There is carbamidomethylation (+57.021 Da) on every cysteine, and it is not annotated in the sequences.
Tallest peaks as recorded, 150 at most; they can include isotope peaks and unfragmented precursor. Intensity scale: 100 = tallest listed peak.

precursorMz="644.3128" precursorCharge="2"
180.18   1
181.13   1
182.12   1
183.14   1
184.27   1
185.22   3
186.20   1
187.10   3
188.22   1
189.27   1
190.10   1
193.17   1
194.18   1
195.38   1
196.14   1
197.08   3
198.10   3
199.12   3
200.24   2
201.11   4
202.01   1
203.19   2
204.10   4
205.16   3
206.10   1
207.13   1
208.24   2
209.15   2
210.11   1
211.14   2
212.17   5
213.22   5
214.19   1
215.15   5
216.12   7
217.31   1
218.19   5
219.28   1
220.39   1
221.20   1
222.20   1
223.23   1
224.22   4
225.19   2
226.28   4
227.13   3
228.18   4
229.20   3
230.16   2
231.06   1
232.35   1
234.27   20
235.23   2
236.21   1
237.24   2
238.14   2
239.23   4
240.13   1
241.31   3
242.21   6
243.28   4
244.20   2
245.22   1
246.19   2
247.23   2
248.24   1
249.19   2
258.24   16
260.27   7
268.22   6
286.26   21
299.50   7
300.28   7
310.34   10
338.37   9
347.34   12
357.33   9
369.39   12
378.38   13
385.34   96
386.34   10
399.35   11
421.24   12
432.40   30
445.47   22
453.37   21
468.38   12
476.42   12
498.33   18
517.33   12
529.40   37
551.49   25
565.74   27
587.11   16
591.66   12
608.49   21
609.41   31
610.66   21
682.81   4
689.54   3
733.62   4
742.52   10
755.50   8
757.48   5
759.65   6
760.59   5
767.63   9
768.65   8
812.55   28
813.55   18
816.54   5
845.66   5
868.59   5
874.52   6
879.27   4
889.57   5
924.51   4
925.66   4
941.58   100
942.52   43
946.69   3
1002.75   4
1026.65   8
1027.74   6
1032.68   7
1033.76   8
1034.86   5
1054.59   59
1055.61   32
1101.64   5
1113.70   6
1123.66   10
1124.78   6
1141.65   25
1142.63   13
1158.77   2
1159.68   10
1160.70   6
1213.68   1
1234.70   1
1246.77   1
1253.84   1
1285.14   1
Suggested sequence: [Formyl]-SAPDRQEEISK
Est. probability: 70%
Lower-ranked matches: S[Formyl]APDRQEEISK, probability 15%
The peaks do not settle the modification site.
From protein: Protein argonaute-2 (AGO2, Q9UKV8); Position in protein: 371-381; Organism: Homo sapiens
Peak assignments, assuming the first:
b2	187.10
y2	234.27
y3	347.34
b4	399.35
y7^2+	445.47
y4	476.42
y9^2+	551.49
y10^2+	587.11
y6	733.62
b7	812.55
b7 13C	813.55
y7	889.57
b8-NH3	924.51
b8	941.58
b8 13C	942.52
a9	1026.65
b9	1054.59
b9 13C	1055.61
y9	1101.64
b10-H2O	1123.66
b10-H2O 13C	1124.78
b10	1141.65
b10 13C	1142.63

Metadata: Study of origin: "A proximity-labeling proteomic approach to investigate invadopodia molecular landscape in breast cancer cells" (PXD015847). Origin (species): Homo sapiens. Experimental condition: strain: MDA-MB-231; material: cells; extract: avidin pulldown of biotinylated proteins. Peptides were generated by digestion with trypsin. Data were collected on LTQ Orbitrap Velos. Low-resolution MS/MS; allow 0.5 m/z on fragment masses.